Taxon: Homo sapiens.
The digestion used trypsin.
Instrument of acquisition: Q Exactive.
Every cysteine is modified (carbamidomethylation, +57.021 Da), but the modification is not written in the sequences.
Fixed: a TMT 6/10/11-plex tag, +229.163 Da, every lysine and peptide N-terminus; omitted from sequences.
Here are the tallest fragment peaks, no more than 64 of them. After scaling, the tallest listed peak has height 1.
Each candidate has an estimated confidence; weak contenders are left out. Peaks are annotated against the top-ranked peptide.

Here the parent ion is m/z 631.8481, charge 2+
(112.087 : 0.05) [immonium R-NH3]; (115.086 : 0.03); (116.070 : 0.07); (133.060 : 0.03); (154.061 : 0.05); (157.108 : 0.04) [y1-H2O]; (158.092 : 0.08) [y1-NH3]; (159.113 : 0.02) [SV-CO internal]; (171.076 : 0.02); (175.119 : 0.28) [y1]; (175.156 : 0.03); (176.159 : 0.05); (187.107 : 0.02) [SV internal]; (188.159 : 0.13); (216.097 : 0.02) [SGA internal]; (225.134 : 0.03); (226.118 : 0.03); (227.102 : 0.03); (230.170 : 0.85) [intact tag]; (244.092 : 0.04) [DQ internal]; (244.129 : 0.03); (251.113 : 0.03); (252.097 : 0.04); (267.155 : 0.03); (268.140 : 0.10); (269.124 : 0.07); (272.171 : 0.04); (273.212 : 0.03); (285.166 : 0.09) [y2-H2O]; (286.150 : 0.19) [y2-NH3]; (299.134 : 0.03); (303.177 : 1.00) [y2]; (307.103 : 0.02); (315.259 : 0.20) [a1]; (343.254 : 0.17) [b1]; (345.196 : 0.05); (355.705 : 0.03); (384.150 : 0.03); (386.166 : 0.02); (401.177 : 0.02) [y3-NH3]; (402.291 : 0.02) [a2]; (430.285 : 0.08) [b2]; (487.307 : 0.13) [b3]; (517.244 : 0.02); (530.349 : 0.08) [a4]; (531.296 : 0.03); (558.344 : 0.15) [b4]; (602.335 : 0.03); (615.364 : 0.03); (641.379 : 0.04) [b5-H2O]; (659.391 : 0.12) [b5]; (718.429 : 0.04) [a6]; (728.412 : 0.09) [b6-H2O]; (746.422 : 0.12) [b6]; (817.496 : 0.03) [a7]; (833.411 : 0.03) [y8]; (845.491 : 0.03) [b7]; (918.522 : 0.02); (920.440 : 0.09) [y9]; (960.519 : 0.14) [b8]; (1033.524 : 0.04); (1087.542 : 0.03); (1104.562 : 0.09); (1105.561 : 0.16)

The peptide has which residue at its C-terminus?
Residue: arginine (R).

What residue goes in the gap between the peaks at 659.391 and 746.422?
Gap of 87.031 observed, consistent with residue mass 87.032 for serine (S).

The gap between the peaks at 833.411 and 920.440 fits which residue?
The gap comes to 87.029. The residue that fits is serine (S), residue mass 87.032.

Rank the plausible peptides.
ISGATSVDQR - 99%